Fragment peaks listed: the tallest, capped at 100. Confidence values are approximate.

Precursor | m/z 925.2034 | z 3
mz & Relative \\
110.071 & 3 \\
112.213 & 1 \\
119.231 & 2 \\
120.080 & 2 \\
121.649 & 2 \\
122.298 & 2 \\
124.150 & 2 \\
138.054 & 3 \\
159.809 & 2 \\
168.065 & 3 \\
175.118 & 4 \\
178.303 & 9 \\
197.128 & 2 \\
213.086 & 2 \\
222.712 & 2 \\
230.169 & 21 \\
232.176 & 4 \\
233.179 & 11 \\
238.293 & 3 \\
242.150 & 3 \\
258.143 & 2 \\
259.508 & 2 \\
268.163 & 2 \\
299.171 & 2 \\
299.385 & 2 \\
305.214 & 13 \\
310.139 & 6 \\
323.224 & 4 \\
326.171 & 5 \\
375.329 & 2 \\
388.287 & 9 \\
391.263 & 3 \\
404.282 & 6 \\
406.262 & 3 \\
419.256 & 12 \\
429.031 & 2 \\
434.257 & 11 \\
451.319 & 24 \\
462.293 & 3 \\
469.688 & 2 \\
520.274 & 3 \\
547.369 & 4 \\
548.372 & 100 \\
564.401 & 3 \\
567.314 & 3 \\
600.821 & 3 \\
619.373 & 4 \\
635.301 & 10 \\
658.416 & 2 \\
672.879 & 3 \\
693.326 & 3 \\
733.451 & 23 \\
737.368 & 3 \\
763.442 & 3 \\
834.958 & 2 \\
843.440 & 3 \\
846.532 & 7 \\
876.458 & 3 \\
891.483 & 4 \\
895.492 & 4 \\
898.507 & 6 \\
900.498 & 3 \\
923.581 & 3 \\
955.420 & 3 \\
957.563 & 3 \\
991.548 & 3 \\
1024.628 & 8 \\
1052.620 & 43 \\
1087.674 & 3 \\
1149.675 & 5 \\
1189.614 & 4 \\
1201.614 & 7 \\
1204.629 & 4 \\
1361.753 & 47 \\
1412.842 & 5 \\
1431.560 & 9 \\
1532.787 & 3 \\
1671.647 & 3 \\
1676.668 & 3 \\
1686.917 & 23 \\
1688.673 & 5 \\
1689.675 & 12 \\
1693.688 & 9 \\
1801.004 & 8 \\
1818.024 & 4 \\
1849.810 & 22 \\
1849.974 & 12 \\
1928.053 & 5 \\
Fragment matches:
| m/z | ion |
|---|---|
| 451.32 | y_1+ +K(tmtpro) |
| 548.37 | y_2+ +P |
| 733.45 | y_4+ +GQ |
| 846.53 | y_5+ +L |
| 1087.67 | y_7+ +LQ |
| 1412.84 | y_10+ +PLD |
| 434.26 | b_1+ +(tmtpro)-E |
| 923.58 | b_3+ +GK(tmtpro) |
| 462.29 | b_3++ |
| 1052.62 | b_4+ +E |
| 1149.68 | b_5+ +P |
| 1361.75 | b_7+ +PD |
| 1686.92 | b_10+ +PLD |
| 900.50 | b_11++ +L |
| 1928.05 | b_12+ +Q |
| 658.42 | y_3-H2O+ |
| 957.56 | y_6-NH3+ |
| 834.96 | b_10-H2O++ |
| 406.26 | a_1+ |
| 1024.63 | a_4+ |
| 213.09 | internal PD |
| 242.15 | internal LQ |
| 299.17 | internal QLG |
| 310.14 | internal PPD |
| 326.17 | internal DPL |
| 520.27 | internal PPDPL |
| 567.31 | internal PLDLQ |
| 619.37 | internal GK(tmtpro)E |
| 635.30 | internal PPDPLD |
| 305.21 | cleaved tag |
Call: (tmtpro)-EGK(tmtpro)EPPDPLDLQLGQPK(tmtpro)
Conf.: 99%
Modified residues: a TMTpro tag on the N-terminus, a TMTpro tag on K3 and a TMTpro tag on K17
Elemental formula: C106[13C]21H208N24[15N]6O37
Monoisotopic mass: 2772.5843 Da
Precursor mass error: +1.5 ppm
Cleavages seen: 11 of 16
Source protein: Pericentrin (Pcnt, P48725)
Taxon: Mus musculus
Precursor neutral mass: 2772.588 Da

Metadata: Organism of origin: Mus musculus. The sample: strain: C57BL/6J; genotype: wild type; mixed in run: ages 6, 15, 24 and 30 months. The protein sample was treated with trypsin for digestion. Instrument = Orbitrap Fusion Lumos.